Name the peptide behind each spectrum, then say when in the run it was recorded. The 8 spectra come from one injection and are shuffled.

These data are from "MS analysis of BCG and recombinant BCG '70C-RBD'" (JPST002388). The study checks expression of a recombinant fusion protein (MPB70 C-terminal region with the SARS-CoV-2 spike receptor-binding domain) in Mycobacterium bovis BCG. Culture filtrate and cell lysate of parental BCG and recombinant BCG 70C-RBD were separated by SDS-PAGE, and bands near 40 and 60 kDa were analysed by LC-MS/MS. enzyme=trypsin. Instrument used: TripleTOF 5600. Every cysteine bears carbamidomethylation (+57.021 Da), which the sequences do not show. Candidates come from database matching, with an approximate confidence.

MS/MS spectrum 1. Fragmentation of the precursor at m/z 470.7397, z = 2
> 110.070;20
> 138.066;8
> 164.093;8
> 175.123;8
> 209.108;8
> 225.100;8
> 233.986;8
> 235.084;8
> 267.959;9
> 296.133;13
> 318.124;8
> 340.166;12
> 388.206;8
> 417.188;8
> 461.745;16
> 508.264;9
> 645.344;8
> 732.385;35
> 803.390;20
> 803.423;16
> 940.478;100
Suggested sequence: HASHGYIR - 99%
Peak labels:
> 110.070;20 (imm. H)
> 138.066;8 (unassigned)
> 164.093;8 (unassigned)
> 175.123;8 (y1)
> 209.108;8 (b2)
> 225.100;8 (unassigned)
> 233.986;8 (unassigned)
> 235.084;8 (unassigned)
> 267.959;9 (unassigned)
> 296.133;13 (b3)
> 318.124;8 (unassigned)
> 340.166;12 (unassigned)
> 388.206;8 (unassigned)
> 417.188;8 (unassigned)
> 461.745;16 (precursor-H2O 2+)
> 508.264;9 (unassigned)
> 645.344;8 (y5)
> 732.385;35 (y6)
> 803.390;20 (unassigned)
> 803.423;16 (y7)
> 940.478;100 (precursor)
Eluted at 8.9 min

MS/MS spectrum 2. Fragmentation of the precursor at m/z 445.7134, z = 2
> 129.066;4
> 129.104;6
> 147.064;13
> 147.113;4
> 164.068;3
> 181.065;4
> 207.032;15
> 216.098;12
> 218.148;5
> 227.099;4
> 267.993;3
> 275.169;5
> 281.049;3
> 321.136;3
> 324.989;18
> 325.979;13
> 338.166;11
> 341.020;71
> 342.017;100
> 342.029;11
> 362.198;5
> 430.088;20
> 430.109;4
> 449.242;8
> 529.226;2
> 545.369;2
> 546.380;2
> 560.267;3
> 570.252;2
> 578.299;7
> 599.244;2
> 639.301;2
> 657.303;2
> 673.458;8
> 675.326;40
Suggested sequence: TNPESSGAK - 99%
Peak labels:
> 129.066;4 (unassigned)
> 129.104;6 (y1-H2O)
> 147.064;13 (unassigned)
> 147.113;4 (y1)
> 164.068;3 (unassigned)
> 181.065;4 (unassigned)
> 207.032;15 (unassigned)
> 216.098;12 (b2)
> 218.148;5 (y2)
> 227.099;4 (unassigned)
> 267.993;3 (unassigned)
> 275.169;5 (y3)
> 281.049;3 (unassigned)
> 321.136;3 (unassigned)
> 324.989;18 (unassigned)
> 325.979;13 (unassigned)
> 338.166;11 (y7 2+)
> 341.020;71 (unassigned)
> 342.017;100 (unassigned)
> 342.029;11 (unassigned)
> 362.198;5 (y4)
> 430.088;20 (unassigned)
> 430.109;4 (unassigned)
> 449.242;8 (y5)
> 529.226;2 (b5)
> 545.369;2 (unassigned)
> 546.380;2 (unassigned)
> 560.267;3 (y6-H2O)
> 570.252;2 (unassigned)
> 578.299;7 (unassigned)
> 599.244;2 (b6-NH3)
> 639.301;2 (unassigned)
> 657.303;2 (y7-H2O)
> 673.458;8 (unassigned)
> 675.326;40 (y7)
Eluted at 7.0 min

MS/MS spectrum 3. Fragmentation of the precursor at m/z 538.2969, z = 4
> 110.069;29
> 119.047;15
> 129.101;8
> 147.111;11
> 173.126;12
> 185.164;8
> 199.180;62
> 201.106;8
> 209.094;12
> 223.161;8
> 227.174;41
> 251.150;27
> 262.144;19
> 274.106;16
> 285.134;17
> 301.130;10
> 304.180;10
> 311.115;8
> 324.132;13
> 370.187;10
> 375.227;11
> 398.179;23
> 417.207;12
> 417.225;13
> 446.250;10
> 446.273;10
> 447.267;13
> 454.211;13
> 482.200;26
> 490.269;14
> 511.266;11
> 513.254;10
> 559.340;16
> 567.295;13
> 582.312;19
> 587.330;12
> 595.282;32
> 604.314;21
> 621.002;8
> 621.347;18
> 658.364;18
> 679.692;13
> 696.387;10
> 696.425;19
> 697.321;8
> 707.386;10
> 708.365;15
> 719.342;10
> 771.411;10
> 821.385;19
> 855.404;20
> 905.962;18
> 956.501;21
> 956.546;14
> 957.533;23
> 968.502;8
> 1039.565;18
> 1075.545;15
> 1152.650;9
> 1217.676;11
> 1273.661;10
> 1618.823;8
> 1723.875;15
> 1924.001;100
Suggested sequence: LLISADAHLLM[Oxidation]PYHIAIDK - 99%
Peak labels:
> 110.069;29 (imm. H)
> 119.047;15 (unassigned)
> 129.101;8 (y1-H2O)
> 147.111;11 (y1)
> 173.126;12 (unassigned)
> 185.164;8 (unassigned)
> 199.180;62 (a2)
> 201.106;8 (unassigned)
> 209.094;12 (unassigned)
> 223.161;8 (unassigned)
> 227.174;41 (b2)
> 251.150;27 (unassigned)
> 262.144;19 (y2)
> 274.106;16 (internal-SAD)
> 285.134;17 (unassigned)
> 301.130;10 (unassigned)
> 304.180;10 (unassigned)
> 311.115;8 (unassigned)
> 324.132;13 (internal-DAH)
> 370.187;10 (unassigned)
> 375.227;11 (y3)
> 398.179;23 (internal-PYH)
> 417.207;12 (unassigned)
> 417.225;13 (unassigned)
> 446.250;10 (y4)
> 446.273;10 (unassigned)
> 447.267;13 (unassigned)
> 454.211;13 (unassigned)
> 482.200;26 (unassigned)
> 490.269;14 (unassigned)
> 511.266;11 (internal-HLLM[Oxidation])
> 513.254;10 (unassigned)
> 559.340;16 (y5)
> 567.295;13 (unassigned)
> 582.312;19 (unassigned)
> 587.330;12 (unassigned)
> 595.282;32 (unassigned)
> 604.314;21 (y16 3+)
> 621.002;8 (unassigned)
> 621.347;18 (unassigned)
> 658.364;18 (unassigned)
> 679.692;13 (y18 3+)
> 696.387;10 (y6)
> 696.425;19 (unassigned)
> 697.321;8 (unassigned)
> 707.386;10 (unassigned)
> 708.365;15 (unassigned)
> 719.342;10 (unassigned)
> 771.411;10 (unassigned)
> 821.385;19 (unassigned)
> 855.404;20 (unassigned)
> 905.962;18 (y16 2+)
> 956.501;21 (y8)
> 956.546;14 (unassigned)
> 957.533;23 (unassigned)
> 968.502;8 (unassigned)
> 1039.565;18 (y9-CH4SO)
> 1075.545;15 (unassigned)
> 1152.650;9 (y10-CH4SO)
> 1217.676;11 (unassigned)
> 1273.661;10 (b12-H2O)
> 1618.823;8 (unassigned)
> 1723.875;15 (y15)
> 1924.001;100 (y17)
Eluted at 22.4 min

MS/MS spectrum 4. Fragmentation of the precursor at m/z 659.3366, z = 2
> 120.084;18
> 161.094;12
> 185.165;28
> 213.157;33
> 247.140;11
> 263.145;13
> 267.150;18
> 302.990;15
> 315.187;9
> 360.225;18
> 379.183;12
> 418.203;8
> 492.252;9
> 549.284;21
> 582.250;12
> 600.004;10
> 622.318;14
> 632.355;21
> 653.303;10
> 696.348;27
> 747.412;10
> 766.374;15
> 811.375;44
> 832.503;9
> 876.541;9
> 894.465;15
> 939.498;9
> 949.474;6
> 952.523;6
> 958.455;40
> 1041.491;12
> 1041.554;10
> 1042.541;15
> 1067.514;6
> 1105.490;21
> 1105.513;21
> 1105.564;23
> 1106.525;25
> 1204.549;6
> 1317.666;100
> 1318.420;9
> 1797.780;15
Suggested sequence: IVFFDFGIM[Oxidation]GR - 99%
Peak labels:
> 120.084;18 (imm. F)
> 161.094;12 (unassigned)
> 185.165;28 (a2)
> 213.157;33 (b2)
> 247.140;11 (internal-VF)
> 263.145;13 (unassigned)
> 267.150;18 (unassigned)
> 302.990;15 (unassigned)
> 315.187;9 (unassigned)
> 360.225;18 (b3)
> 379.183;12 (y3)
> 418.203;8 (unassigned)
> 492.252;9 (y4)
> 549.284;21 (y5)
> 582.250;12 (unassigned)
> 600.004;10 (unassigned)
> 622.318;14 (b5)
> 632.355;21 (y6-CH4SO)
> 653.303;10 (unassigned)
> 696.348;27 (y6)
> 747.412;10 (unassigned)
> 766.374;15 (unassigned)
> 811.375;44 (y7)
> 832.503;9 (unassigned)
> 876.541;9 (unassigned)
> 894.465;15 (unassigned)
> 939.498;9 (b8)
> 949.474;6 (unassigned)
> 952.523;6 (unassigned)
> 958.455;40 (y8)
> 1041.491;12 (unassigned)
> 1041.554;10 (unassigned)
> 1042.541;15 (unassigned)
> 1067.514;6 (unassigned)
> 1105.490;21 (unassigned)
> 1105.513;21 (y9)
> 1105.564;23 (unassigned)
> 1106.525;25 (y9 isotope)
> 1204.549;6 (y10)
> 1317.666;100 (precursor)
> 1318.420;9 (unassigned)
> 1797.780;15 (unassigned)
Eluted at 25.3 min

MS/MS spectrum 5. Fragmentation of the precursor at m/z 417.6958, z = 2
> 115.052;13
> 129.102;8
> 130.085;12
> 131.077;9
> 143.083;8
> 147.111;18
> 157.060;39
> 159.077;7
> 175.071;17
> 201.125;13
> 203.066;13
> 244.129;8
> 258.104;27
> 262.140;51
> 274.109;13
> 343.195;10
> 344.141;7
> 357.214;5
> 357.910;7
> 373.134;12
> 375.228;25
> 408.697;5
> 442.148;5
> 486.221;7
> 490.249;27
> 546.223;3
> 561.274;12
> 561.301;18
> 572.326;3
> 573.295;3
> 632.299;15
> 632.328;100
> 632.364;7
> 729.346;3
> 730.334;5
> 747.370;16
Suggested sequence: SDAADIDK - 99%
Peak labels:
> 115.052;13 (unassigned)
> 129.102;8 (y1-H2O)
> 130.085;12 (y1-NH3)
> 131.077;9 (unassigned)
> 143.083;8 (internal-AA)
> 147.111;18 (y1)
> 157.060;39 (unassigned)
> 159.077;7 (unassigned)
> 175.071;17 (a2)
> 201.125;13 (unassigned)
> 203.066;13 (b2)
> 244.129;8 (y2-H2O)
> 258.104;27 (unassigned)
> 262.140;51 (y2)
> 274.109;13 (b3)
> 343.195;10 (unassigned)
> 344.141;7 (unassigned)
> 357.214;5 (y3-H2O)
> 357.910;7 (unassigned)
> 373.134;12 (internal-DAAD)
> 375.228;25 (y3)
> 408.697;5 (precursor-H2O 2+)
> 442.148;5 (b5-H2O)
> 486.221;7 (unassigned)
> 490.249;27 (y4)
> 546.223;3 (unassigned)
> 561.274;12 (unassigned)
> 561.301;18 (y5)
> 572.326;3 (unassigned)
> 573.295;3 (unassigned)
> 632.299;15 (unassigned)
> 632.328;100 (y6)
> 632.364;7 (unassigned)
> 729.346;3 (y7-H2O)
> 730.334;5 (y7-NH3)
> 747.370;16 (y7)
Eluted at 10.7 min

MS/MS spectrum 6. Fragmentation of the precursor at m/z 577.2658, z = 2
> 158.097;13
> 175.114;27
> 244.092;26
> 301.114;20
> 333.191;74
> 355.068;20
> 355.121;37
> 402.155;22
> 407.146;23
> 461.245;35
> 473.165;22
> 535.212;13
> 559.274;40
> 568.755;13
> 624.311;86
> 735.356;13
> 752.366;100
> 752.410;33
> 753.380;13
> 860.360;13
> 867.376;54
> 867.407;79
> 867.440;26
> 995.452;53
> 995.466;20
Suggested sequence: TGQDQYQSAR - 99%
Peak labels:
> 158.097;13 (y1-NH3)
> 175.114;27 (y1)
> 244.092;26 (internal-QD)
> 301.114;20 (internal-GQD)
> 333.191;74 (y3)
> 355.068;20 (unassigned)
> 355.121;37 (unassigned)
> 402.155;22 (b4)
> 407.146;23 (unassigned)
> 461.245;35 (y4)
> 473.165;22 (unassigned)
> 535.212;13 (internal-QDQY)
> 559.274;40 (unassigned)
> 568.755;13 (precursor-NH3 2+)
> 624.311;86 (y5)
> 735.356;13 (y6-NH3)
> 752.366;100 (y6)
> 752.410;33 (unassigned)
> 753.380;13 (y6 isotope)
> 860.360;13 (unassigned)
> 867.376;54 (unassigned)
> 867.407;79 (y7)
> 867.440;26 (unassigned)
> 995.452;53 (y8)
> 995.466;20 (unassigned)
Eluted at 10.6 min

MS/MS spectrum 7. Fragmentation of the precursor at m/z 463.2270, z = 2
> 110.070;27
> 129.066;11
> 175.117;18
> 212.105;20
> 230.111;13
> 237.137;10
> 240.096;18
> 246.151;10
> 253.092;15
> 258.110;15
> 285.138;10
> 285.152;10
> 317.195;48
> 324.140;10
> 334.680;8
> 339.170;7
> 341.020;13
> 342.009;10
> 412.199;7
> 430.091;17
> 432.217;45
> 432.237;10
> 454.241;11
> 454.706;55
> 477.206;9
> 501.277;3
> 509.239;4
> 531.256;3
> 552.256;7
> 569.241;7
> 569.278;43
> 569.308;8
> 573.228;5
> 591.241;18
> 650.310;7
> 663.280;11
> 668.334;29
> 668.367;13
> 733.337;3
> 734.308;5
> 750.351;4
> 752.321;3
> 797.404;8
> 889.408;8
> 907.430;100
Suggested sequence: QEVHDAAR - 99%
Peak labels:
> 110.070;27 (imm. H)
> 129.066;11 (unassigned)
> 175.117;18 (y1)
> 212.105;20 (unassigned)
> 230.111;13 (a2)
> 237.137;10 (internal-VH)
> 240.096;18 (b2-H2O)
> 246.151;10 (y2)
> 253.092;15 (internal-HD)
> 258.110;15 (b2)
> 285.138;10 (y5 2+)
> 285.152;10 (unassigned)
> 317.195;48 (y3)
> 324.140;10 (unassigned)
> 334.680;8 (y6 2+)
> 339.170;7 (b3-H2O)
> 341.020;13 (unassigned)
> 342.009;10 (unassigned)
> 412.199;7 (unassigned)
> 430.091;17 (unassigned)
> 432.217;45 (y4)
> 432.237;10 (unassigned)
> 454.241;11 (precursor-H2O 2+)
> 454.706;55 (precursor-NH3 2+)
> 477.206;9 (b4-NH3)
> 501.277;3 (unassigned)
> 509.239;4 (unassigned)
> 531.256;3 (unassigned)
> 552.256;7 (y5-NH3)
> 569.241;7 (unassigned)
> 569.278;43 (y5)
> 569.308;8 (unassigned)
> 573.228;5 (unassigned)
> 591.241;18 (b5-H2O)
> 650.310;7 (unassigned)
> 663.280;11 (b6-NH3)
> 668.334;29 (y6)
> 668.367;13 (unassigned)
> 733.337;3 (b7-H2O)
> 734.308;5 (b7-NH3)
> 750.351;4 (unassigned)
> 752.321;3 (unassigned)
> 797.404;8 (y7)
> 889.408;8 (unassigned)
> 907.430;100 (unassigned)
Eluted at 7.8 min

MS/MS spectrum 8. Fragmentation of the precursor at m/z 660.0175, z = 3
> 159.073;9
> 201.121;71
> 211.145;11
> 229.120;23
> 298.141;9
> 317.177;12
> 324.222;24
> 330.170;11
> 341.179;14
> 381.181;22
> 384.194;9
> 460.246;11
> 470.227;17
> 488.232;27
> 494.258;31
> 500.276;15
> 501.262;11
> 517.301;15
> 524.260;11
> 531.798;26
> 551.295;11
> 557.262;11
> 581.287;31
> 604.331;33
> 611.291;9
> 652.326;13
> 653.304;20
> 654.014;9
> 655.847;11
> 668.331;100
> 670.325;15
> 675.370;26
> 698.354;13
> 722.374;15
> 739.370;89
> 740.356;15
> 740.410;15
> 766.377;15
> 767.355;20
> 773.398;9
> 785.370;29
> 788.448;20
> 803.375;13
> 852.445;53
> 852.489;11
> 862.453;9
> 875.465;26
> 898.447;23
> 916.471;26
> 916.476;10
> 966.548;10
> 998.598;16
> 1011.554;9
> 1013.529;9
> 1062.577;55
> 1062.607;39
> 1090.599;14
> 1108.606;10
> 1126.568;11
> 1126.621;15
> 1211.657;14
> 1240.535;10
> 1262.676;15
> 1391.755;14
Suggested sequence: DITGTVESLPLIASSIM[Oxidation]SK - 99%
Peak labels:
> 159.073;9 (internal-TG)
> 201.121;71 (a2)
> 211.145;11 (internal-LP)
> 229.120;23 (b2)
> 298.141;9 (unassigned)
> 317.177;12 (y3-CH4SO)
> 324.222;24 (unassigned)
> 330.170;11 (b3)
> 341.179;14 (unassigned)
> 381.181;22 (y3)
> 384.194;9 (unassigned)
> 460.246;11 (a5)
> 470.227;17 (b5-H2O)
> 488.232;27 (b5)
> 494.258;31 (y4)
> 500.276;15 (unassigned)
> 501.262;11 (unassigned)
> 517.301;15 (y5-CH4SO)
> 524.260;11 (unassigned)
> 531.798;26 (y10 2+)
> 551.295;11 (unassigned)
> 557.262;11 (unassigned)
> 581.287;31 (y5)
> 604.331;33 (y6-CH4SO)
> 611.291;9 (unassigned)
> 652.326;13 (unassigned)
> 653.304;20 (unassigned)
> 654.014;9 (precursor-H2O 3+)
> 655.847;11 (unassigned)
> 668.331;100 (y6)
> 670.325;15 (unassigned)
> 675.370;26 (y7-CH4SO)
> 698.354;13 (b7-H2O)
> 722.374;15 (unassigned)
> 739.370;89 (y7)
> 740.356;15 (unassigned)
> 740.410;15 (unassigned)
> 766.377;15 (unassigned)
> 767.355;20 (unassigned)
> 773.398;9 (unassigned)
> 785.370;29 (b8-H2O)
> 788.448;20 (y8-CH4SO)
> 803.375;13 (b8)
> 852.445;53 (y8)
> 852.489;11 (unassigned)
> 862.453;9 (unassigned)
> 875.465;26 (y17 2+)
> 898.447;23 (b9-H2O)
> 916.471;26 (b9)
> 916.476;10 (unassigned)
> 966.548;10 (unassigned)
> 998.598;16 (y10-CH4SO)
> 1011.554;9 (unassigned)
> 1013.529;9 (b10)
> 1062.577;55 (y10)
> 1062.607;39 (unassigned)
> 1090.599;14 (unassigned)
> 1108.606;10 (b11-H2O)
> 1126.568;11 (unassigned)
> 1126.621;15 (b11)
> 1211.657;14 (unassigned)
> 1240.535;10 (unassigned)
> 1262.676;15 (y12)
> 1391.755;14 (y13)
Eluted at 25.7 min